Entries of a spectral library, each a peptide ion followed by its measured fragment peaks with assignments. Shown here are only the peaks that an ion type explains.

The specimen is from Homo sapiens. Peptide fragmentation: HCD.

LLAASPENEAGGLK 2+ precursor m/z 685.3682
129.10	155	y1-H2O
143.08	77	int. AA
147.11	205	y1
185.13	122	int. LA
199.18	981	a2
227.18	857	b2
230.11	145	int. AAS
256.17	100	int. LAA
260.20	76	y2
298.21	390	b3
341.15	92	int. PEN
374.24	245	y4
445.28	304	y5
457.73	336	y9^2+
470.19	86	int. PENE
501.25	87	y10^2+
541.22	75	int. PENEA
574.32	107	y6
688.36	206	y7
817.41	122	y8
914.46	999	y9
1001.49	450	y10
1072.53	334	y11
1143.57	438	y12
Estimated probability: 99%

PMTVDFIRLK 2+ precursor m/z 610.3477
201.11	780	a2
229.10	495	b2
233.10	67	int. MT
312.14	121	b3-H2O
330.15	300	b3
411.21	65	b4-H2O
416.30	81	y3
480.75	157	b8^2+
487.29	41	y8-H2O^2+
496.30	78	y8^2+
529.38	74	y4
544.24	73	b5
552.82	53	y9-H2O^2+
561.82	78	y9^2+
601.34	205	prec-H2O^2+
676.45	366	y5
774.45	41	y6-NH3
791.48	507	y6
890.54	329	y7
973.58	50	y8-H2O
974.57	58	y8-NH3
991.59	999	y8
1104.62	52	y9-H2O
1122.63	306	y9
Estimated probability: 99%

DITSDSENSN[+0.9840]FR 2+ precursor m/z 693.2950
120.08	44	immonium F
161.09	77	int. TS-CO
171.08	81	int. TS-H2O
175.12	106	y1
189.09	80	int. TS
201.12	999	a2
229.12	182	b2
312.16	59	b3-H2O
322.19	443	y2
330.17	22	b3
375.17	121	y6-H2O^2+
524.25	39	y4
621.26	34	y5-NH3
638.29	110	y5
767.33	58	y6
854.36	322	y7
969.39	195	y8
1056.43	234	y9
1157.47	222	y10
Estimated probability: 99%

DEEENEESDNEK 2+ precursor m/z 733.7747
102.06	312	immonium E
129.10	85	y1-H2O
147.11	62	y1
217.08	929	a2
241.08	304	int. EE-H2O
244.09	192	int. EN
245.08	999	b2
259.09	383	int. EE
355.12	79	int. EEN-H2O
356.11	76	b3-H2O
373.14	84	int. EEN
373.17	73	y3-NH3
374.12	303	b3
390.20	280	y3
505.22	216	y4
592.26	521	y5
703.29	103	y6-H2O
721.30	425	y6
850.34	100	y7
964.39	471	y8
1075.42	67	y9-H2O
1093.43	239	y9
1222.47	242	y10
Estimated probability: 99%

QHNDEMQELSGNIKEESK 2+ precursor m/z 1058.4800
234.15	411	y2
249.10	227	b2-NH3
345.18	364	y3-H2O
363.15	318	b3-NH3
363.19	184	y3
474.22	181	y4-H2O
478.17	838	b4-NH3
492.23	599	y4
607.22	772	b5-NH3
620.33	580	y5
733.42	133	y6
904.48	568	y8
991.51	999	y9
1104.59	630	y10
1233.63	222	y11
Estimated probability: 90%